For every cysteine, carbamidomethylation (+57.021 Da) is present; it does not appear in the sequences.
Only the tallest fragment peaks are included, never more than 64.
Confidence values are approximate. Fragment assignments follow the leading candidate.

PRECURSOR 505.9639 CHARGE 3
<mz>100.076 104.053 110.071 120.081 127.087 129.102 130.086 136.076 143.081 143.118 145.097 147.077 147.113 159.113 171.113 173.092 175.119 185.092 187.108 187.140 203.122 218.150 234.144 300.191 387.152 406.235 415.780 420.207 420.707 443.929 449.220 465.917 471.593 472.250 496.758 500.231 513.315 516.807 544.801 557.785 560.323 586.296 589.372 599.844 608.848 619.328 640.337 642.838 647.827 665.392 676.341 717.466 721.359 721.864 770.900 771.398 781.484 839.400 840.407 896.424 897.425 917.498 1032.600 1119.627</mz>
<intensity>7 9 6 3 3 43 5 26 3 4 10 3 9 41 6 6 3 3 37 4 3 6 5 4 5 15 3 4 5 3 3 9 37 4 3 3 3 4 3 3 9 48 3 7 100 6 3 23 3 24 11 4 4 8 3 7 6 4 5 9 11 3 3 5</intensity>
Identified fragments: y1 (147.11) | y2 (234.14) | y6 (589.37) | y7 (717.47) | y8^2 (415.78) | y10 (1032.60) | y10^2 (516.81) | y11 (1119.63) | y11^2 (560.32) | y12^2 (608.85) | y12^3 (406.24) | y13^2 (665.39) | y13^3 (443.93) | b2 (187.11) | b3 (300.19) | y1-H2O (129.10) | y1-NH3 (130.09) | y12-H2O^2 (599.84) | a2 (159.11) | int PSSD (387.15) | int PSSDI (500.23)
Match: SVIPSSDIKKGAVSK (99%)
Modified residues: none; Theoretical neutral mass: 1514.8668 Da; Precursor error: +2.0 ppm; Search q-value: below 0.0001; From protein: Large ribosomal subunit protein uL14 (rplN, A0A139L2W5); Organism: Bacteroides intestinalis; Observed mass: 1514.870 Da
Probable second peptide in the scan: LGYGFSHTK (2+, m/z 505.26): b2 (171.11) | y4 (472.25) | y6 (676.34) | y7 (839.40) | y8 (896.42)

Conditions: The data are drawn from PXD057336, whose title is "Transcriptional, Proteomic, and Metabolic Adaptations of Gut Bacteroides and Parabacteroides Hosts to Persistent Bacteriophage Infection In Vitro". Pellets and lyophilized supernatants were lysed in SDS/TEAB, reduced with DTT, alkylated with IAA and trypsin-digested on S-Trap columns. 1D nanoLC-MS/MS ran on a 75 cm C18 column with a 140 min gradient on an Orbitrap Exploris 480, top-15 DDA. The protease here was trypsin. MS2 spectra: HCD, acquired on Orbitrap Exploris 480.